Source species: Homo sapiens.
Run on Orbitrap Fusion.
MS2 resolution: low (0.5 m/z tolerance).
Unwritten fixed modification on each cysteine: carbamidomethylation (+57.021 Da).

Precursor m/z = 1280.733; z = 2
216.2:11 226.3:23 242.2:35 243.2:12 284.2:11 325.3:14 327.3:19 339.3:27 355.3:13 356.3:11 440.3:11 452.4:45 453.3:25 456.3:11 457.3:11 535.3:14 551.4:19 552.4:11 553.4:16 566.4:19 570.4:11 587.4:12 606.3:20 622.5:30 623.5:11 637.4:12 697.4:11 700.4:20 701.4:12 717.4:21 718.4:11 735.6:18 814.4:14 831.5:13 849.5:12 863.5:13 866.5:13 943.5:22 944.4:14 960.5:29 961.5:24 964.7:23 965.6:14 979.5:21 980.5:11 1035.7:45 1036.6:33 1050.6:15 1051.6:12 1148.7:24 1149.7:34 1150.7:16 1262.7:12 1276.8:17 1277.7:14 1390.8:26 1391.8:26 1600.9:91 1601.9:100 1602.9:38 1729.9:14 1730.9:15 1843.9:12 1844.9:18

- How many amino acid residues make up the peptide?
  Residue count: 24.

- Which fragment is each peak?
  * 226.3 = y2 +AK[Label:13C(6)15N(2)]
* 339.3 = y3 +I
* 452.4 = y4 +L
* 551.4 = y5 +V
* 622.5 = y6 +A
* 735.6 = y7 +I
* 863.5 = y8 +Q
* 964.7 = y9 +T
* 1035.7 = y10 +A
* 1148.7 = y11 +I
* 1276.8 = y12 +Q
* 1390.8 = y13 +N
* 1600.9 = y15 +PI
* 242.2 = b3 +AGL
* 355.3 = b4 +I
* 456.3 = b5 +T
* 570.4 = b6 +N
* 717.4 = b7 +F
* 831.5 = b8 +N
* 960.5 = b9 +E
* 553.4 = b6-NH3
* 700.4 = b7-NH3
* 814.4 = b8-NH3
* 943.5 = b9-NH3
* 327.3 = a4
* 623.5 = y6 13C
* 718.4 = b7 13C
* 944.4 = b9-NH3 13C
* 965.6 = y9 13C
* 1036.6 = y10 13C
* 1277.7 = y12 13C
* 1391.8 = y13 13C
* 1601.9 = y15 13C

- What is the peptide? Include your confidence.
  AGLITNFNEPINQIATQIAVLIAK[Label:13C(6)15N(2)]
P(correct): 0.99

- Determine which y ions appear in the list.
  y2, y3, y4, y5, y6, y7, y8, y9, y10, y11, y12, y13 and y15.

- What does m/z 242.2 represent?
  mz=242.2; ion=b3; description=the first 3 residues (AGL), charge 1+

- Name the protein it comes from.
  Importin-11 (IPO11, Q9UI26), residues 92 to 115.

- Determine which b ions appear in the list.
  b3, b4, b5, b6, b7, b8 and b9.